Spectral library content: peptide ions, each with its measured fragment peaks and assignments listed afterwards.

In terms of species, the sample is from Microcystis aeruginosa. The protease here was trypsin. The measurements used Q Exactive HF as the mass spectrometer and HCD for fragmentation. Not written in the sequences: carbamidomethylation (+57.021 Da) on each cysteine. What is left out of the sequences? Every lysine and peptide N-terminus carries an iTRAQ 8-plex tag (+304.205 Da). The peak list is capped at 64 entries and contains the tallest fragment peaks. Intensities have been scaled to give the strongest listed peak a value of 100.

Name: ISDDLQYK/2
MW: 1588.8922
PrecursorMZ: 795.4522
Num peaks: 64
101.071 4 Q immonium
101.088 3
136.076 12 Y immonium
139.087 9
141.093 13
141.102 15
143.101 27
143.109 10
145.100 25
145.110 20
147.108 30
149.116 8
157.097 3
159.104 7
160.088 6
161.110 8
162.095 3
163.098 7
163.111 11
165.117 7
166.102 4
170.100 3
187.126 5
188.110 8
188.151 4
201.183 100
203.184 27
205.190 15
215.121 4
219.193 44
221.194 13
223.201 7
229.118 3
233.131 6
304.227 10
305.210 26 tag ion
318.092 6 internal-SDD
390.300 12 a1
396.196 3
404.279 3
418.294 44 b1
420.235 3
451.316 30 y1
452.329 5
487.317 4 b2-H2O
505.331 6 b2
517.197 4
532.340 3
552.363 4
614.379 11 y2
620.355 12 b3
725.414 4 y3-NH3
735.379 29 b4
742.438 3 y3
760.444 4
848.465 11 b5
855.530 5 y4
868.411 3
976.521 14 b6
1139.570 4
1157.609 3
1172.613 7 y7
1285.693 14
1430.781 3
Match confidence: confident

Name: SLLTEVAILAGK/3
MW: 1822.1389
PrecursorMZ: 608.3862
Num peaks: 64
101.072 11
102.055 30 E immonium
129.066 10
136.076 73
139.087 16
141.093 18
141.102 15
143.100 35
145.100 29
145.109 22
147.108 32
149.117 15
157.133 13
161.110 10
163.098 10
166.102 13
175.119 10
185.128 10
201.183 93
203.183 36
205.190 21
219.193 75
221.194 30
223.200 15
229.118 10
243.133 10
305.209 36 tag ion
351.227 36
387.716 16
415.748 53
418.293 64
424.753 19
434.251 16
451.315 88 y1
452.326 15
474.285 23
505.326 20 b2
508.337 100 y2
517.362 17
533.320 37
548.368 15
556.312 18
564.399 28
579.373 59 y3
602.343 15
618.410 32 b3
620.352 26
630.447 11
662.363 49
692.458 18 y4
701.478 31
719.459 11 b4
761.431 36
765.408 11
774.427 31
783.416 26
792.435 21
848.499 82 b5
874.510 17
887.508 11
905.529 12
947.569 25 b6
1003.556 23
1018.605 55 b7
Match confidence: confident

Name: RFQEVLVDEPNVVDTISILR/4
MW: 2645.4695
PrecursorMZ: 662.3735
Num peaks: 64
101.071 11 Q immonium
102.055 19 E immonium
110.072 37
136.076 40
139.086 8
141.093 25
141.102 7
143.100 30
144.101 31
145.100 24
145.109 19
147.108 27
155.081 20
159.091 9
160.088 19
161.111 7
162.093 7
163.097 22
163.110 8
166.101 9
175.119 44 y1
183.149 32
201.123 8
201.183 58
203.183 29
205.190 7
211.144 8
212.103 53
213.086 16
219.194 38
221.194 29
259.093 8
284.123 28
305.210 36 tag ion
311.170 7 internal-PNV
404.276 18
418.295 41
433.243 28 b4++
440.273 11
451.315 64
482.777 52 b5++
486.282 21
488.317 21 y4
508.333 11
539.320 72 b6++
551.340 11
564.397 8
588.852 28 b7++
599.371 16
601.397 8 y5
603.372 9
632.370 11
646.366 100 b8++
681.898 16
696.890 11
702.445 26 y6
710.886 50 b9++
737.875 8
799.463 9 y7-H2O
816.921 7
817.474 51 y7
916.538 22 y8
1077.625 10 b6
1176.693 8 b7
Match confidence: confident

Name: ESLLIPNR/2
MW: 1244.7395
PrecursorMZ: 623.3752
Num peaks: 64
112.087 14 R-NH3 immonium
136.076 10
139.086 14
141.093 31
141.102 21
143.100 42
145.100 25
145.110 31
147.109 37
149.117 14
158.092 17 y1-NH3
159.103 12
160.088 30
161.110 20
163.098 14
163.111 14
166.101 10
175.119 93 y1
201.183 94
203.121 13
203.184 51
205.190 28
212.103 18
219.193 54
221.194 25
223.201 14
226.119 10
229.132 10
241.118 12
259.130 19
269.113 13
272.135 15 y2-NH3
276.167 100
304.225 10
305.209 34 tag ion
352.161 9
369.188 50 y3-NH3
386.215 49 y3
404.278 37
418.293 43
420.236 12
434.251 38 b1
451.315 48
499.298 14 y4
521.284 16 b2
531.379 11
548.365 11
602.417 12
606.373 9 a3
612.384 13 y5
616.357 9 b3-H2O
634.367 29 b3
725.467 9 y6
747.452 34 b4
812.498 34 y7
824.371 13
860.536 9 b5
923.533 10
941.544 54
943.523 15
1027.559 10
1099.631 12
1101.644 15
1103.635 11
Match confidence: confident

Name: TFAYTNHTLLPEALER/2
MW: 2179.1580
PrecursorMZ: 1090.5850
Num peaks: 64
110.071 15 H immonium
136.076 7 Y immonium
139.086 23
141.093 25
143.100 31
145.100 17
145.109 15
147.110 31
149.116 16
158.092 7 y1-NH3
160.088 19
161.110 7
163.098 18
163.111 14
175.119 100 y1
201.183 46
203.184 29
205.190 9
218.091 8
219.192 24
221.194 15
227.102 8 internal-PE
290.145 35
293.159 28
298.139 25 internal-PEA
305.207 7
362.230 30
388.246 59
406.257 49 b1
417.246 8 y3
488.281 52 y4
525.329 24 a2
535.314 16 b2-H2O
553.324 50 b2
596.369 7 a3
624.364 52 b3
697.352 14 y6-NH3
714.376 90 y6
759.424 19
761.377 31
787.422 24 b4
827.471 28 y7
888.461 6 b5
940.539 23 y8
984.495 7 b6-H2O
1002.519 15 b6
1041.601 32 y9
1042.588 17
1081.573 15 p-H2O++
1178.661 33 y10
1179.645 19
1292.696 8 y11
1293.692 17
1393.719 24 y12
1395.746 6
1556.789 19 y13
1627.819 20 y14
1628.850 15
1774.871 22
1875.933 23
1876.993 40 b14
2035.930 7
2036.936 16
2040.906 7
Match confidence: confident